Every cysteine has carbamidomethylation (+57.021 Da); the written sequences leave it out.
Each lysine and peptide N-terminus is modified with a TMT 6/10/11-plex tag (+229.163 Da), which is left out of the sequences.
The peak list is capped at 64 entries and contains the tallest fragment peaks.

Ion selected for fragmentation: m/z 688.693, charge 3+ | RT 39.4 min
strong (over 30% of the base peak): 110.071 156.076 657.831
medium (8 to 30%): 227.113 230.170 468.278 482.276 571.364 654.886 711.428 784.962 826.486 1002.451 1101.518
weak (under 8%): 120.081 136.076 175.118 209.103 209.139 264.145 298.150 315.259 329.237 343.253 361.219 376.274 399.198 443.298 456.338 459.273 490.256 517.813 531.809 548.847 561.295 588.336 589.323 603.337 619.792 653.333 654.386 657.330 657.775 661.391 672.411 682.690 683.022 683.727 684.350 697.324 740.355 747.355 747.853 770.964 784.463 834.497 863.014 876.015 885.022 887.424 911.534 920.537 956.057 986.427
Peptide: LIDTPGHVDFSYEVSR
Confidence in the match: very high, 99%
Modified residues: only the fixed ones | Chemical formula: C90[13C]4H143N22[15N]O29 | Calculated mass: 2063.0527 Da | Bond coverage: 12 of 15 | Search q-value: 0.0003 | Protein match: Elongation factor 4 (lepA, A0A6P1ZBW1) | Location: 78-93 | Taxon: Oceanidesulfovibrio marinus | Precursor neutral mass: 2063.057 Da | Cleavage: one end was not made by the enzyme | Residues whose order the peaks leave open: P5-G6, S11-Y12, V14-S15
Labelled peaks:
- Imm-H, 110.071
- Imm-F, 120.081
- Imm-Y, 136.076
- y1, 175.118
- cleaved tag, 230.170
- a1, 315.259
- b1, 343.253
- y3, 361.219
- b2, 456.338
- b7^2, 482.276
- y4, 490.256
- b8^2, 531.809
- b3, 571.364
- b9^2, 589.323
- y10^2, 619.792
- b4, 672.411
- p-H2O^3, 682.690
- p-H2O^3 isotope, 683.022
- y6, 740.355
- y13^2, 747.355
- y13^2 isotope, 747.853
- b6, 826.486
- y7, 887.424
- y8, 1002.451
- y9, 1101.518

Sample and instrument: The sample analysed here came from Oceanidesulfovibrio marinus. Recorded for this sample: run type: fraction series; strain: CS1; material: cells. For digestion, trypsin was used. Instrument and fragmentation method: Q Exactive Plus, HCD.